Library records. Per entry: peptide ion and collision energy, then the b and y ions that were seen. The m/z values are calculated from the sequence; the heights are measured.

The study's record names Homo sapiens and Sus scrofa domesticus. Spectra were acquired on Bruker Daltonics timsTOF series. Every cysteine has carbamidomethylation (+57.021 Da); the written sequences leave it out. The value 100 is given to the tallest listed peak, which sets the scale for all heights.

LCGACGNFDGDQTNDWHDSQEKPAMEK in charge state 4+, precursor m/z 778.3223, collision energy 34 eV
331.143	69	b3
402.181	46	b4
407.196	38	y3
562.211	65	b5
575.286	76	y5
581.774	83	y10(2+)
650.304	100	y11(2+)
733.276	68	b7
832.423	26	y7
857.878	53	y14(2+)
880.344	30	b8
908.402	55	y15(2+)
1029.945	32	y17(2+)
1058.455	81	y18(2+)
1115.969	62	y19(2+)
1162.541	34	y10
1246.525	47	y21(2+)
1275.035	69	y22(2+)

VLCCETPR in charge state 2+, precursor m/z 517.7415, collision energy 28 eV
213.160	10	b2
272.172	13	y2
373.190	8	b3
373.219	21	y3
502.262	43	y4
662.264	3	b5
662.293	42	y5
763.311	5	b6
822.323	100	y6
935.407	11	y7

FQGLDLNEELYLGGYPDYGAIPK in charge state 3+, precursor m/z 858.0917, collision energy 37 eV
333.156	36	b3
357.250	38	y3
430.729	56	y8(2+)
485.308	42	y5
512.261	66	y9(2+)
561.267	16	b5
569.282	100	y11(2+)
625.824	71	y12(2+)
648.372	71	y6
674.351	38	b6
763.398	17	y7
828.419	41	y15(2+)
860.451	67	y8
917.436	89	b8
1023.515	40	y9
1046.479	52	b9
1080.536	18	y10
1137.557	19	y11
1159.563	21	b10
1250.642	38	y12
1322.626	32	b11

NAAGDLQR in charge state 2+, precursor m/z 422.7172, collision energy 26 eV
257.124	30	b3
303.178	37	y2
416.262	47	y3
531.289	20	y4
588.310	100	y5
659.347	78	y6
730.384	12	y7

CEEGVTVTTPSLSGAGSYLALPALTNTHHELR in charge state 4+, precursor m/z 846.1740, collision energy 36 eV
417.246	62	y3
419.123	48	b3
476.145	100	b4
504.254	8	y8(2+)
575.213	81	b5
596.315	56	y10(2+)
644.841	44	y11(2+)
676.261	16	b6
701.383	69	y12(2+)
736.902	10	y13(2+)
775.329	64	b7
793.444	49	y14(2+)
874.976	52	y15(2+)
876.377	42	b8
918.492	73	y16(2+)
947.003	55	y17(2+)
977.424	70	b9
1007.502	50	y8
1011.032	21	y19(2+)
1054.548	35	y20(2+)
1111.090	46	y21(2+)
1154.606	58	y22(2+)
1203.132	50	y23(2+)
1288.676	68	y11
1401.760	8	y12

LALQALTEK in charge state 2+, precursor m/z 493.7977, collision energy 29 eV
276.155	16	y2
377.203	54	y3
426.271	29	b4
490.287	13	y4
497.308	16	b5
561.324	100	y5
610.392	29	b6
689.383	39	y6
802.467	50	y7
873.504	37	y8

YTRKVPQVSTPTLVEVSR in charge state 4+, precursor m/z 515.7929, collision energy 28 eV
262.151	86	y2
351.711	20	y6(2+)
361.219	90	y3
437.251	96	b7(2+)
490.262	57	y4
530.301	100	b9(2+)
549.314	21	b4
580.825	47	b10(2+)
589.330	99	y5
648.383	72	b5
679.875	70	b12(2+)
702.414	68	y6
736.417	78	b13(2+)
745.436	55	b6
785.951	52	b14(2+)
850.473	18	b15(2+)
873.494	49	b7
1059.595	9	b9
1160.642	42	b10
1315.722	48	y12

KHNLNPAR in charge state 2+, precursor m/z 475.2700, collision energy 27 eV
343.209	100	y3
457.252	19	y4
570.336	46	y5
607.331	21	b5
684.379	96	y6
821.438	46	y7

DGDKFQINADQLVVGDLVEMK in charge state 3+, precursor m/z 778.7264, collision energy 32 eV
407.196	52	y3
459.719	12	b8(2+)
495.238	15	b9(2+)
495.270	51	y9(2+)
506.264	39	y4
552.751	55	b10(2+)
563.246	36	b5
616.781	80	b11(2+)
619.348	14	y5
673.323	100	b12(2+)
673.355	45	y12(2+)
691.305	37	b6
722.857	45	b13(2+)
734.375	25	y6
772.391	67	b14(2+)
791.397	71	y7
804.389	31	b7
858.415	45	b16(2+)
890.465	41	y8
918.432	27	b8
989.469	24	b9
989.534	26	y9
1081.562	23	y19(2+)
1102.618	18	y10
1104.496	33	b10
1232.554	7	b11
1345.638	25	b12
1444.707	11	b13

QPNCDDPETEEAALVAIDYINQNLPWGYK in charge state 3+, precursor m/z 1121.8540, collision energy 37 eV
367.198	20	y3
553.277	27	y4
650.330	100	y5
730.246	27	b6
763.414	17	y6
877.457	24	y7
897.465	23	y15(2+)
1119.558	26	y9

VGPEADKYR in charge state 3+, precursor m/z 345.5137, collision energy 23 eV
326.674	51	y5(2+)
338.182	44	y2
439.722	43	y7(2+)
466.277	41	y3
468.233	54	y8(2+)
581.304	26	y4
652.341	56	y5
781.384	100	y6

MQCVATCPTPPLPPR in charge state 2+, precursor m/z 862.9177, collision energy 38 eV
272.172	41	y2
369.224	49	y3
420.137	61	b3
482.309	25	y4
519.205	51	b4
579.361	17	y5
590.242	53	b5
676.414	54	y6
691.290	27	b6
851.321	23	b7
874.515	41	y8
1034.545	19	y9
1049.421	43	b9
1135.593	25	y10
1206.630	13	y11
1305.698	100	y12
1356.611	6	b12

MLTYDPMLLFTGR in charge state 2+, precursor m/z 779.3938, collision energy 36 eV
245.132	82	b2
333.188	100	y3
346.180	66	b3
480.257	37	y4
509.243	52	b4
593.341	86	y5
624.270	24	b5
706.425	56	y6
837.465	63	y7
934.518	23	y8
965.447	73	b8
1049.545	49	y9
1212.608	56	y10
1313.656	22	y11

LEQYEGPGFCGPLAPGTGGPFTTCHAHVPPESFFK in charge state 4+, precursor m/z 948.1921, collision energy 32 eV
371.193	44	b3
534.256	43	b4
663.298	100	b5
720.320	50	b6
754.377	37	y6
951.454	49	y16(2+)
979.965	54	y17(2+)
1008.475	17	y18(2+)
1021.463	28	b9
1087.510	33	y20(2+)
1136.036	42	y21(2+)
1181.493	13	b10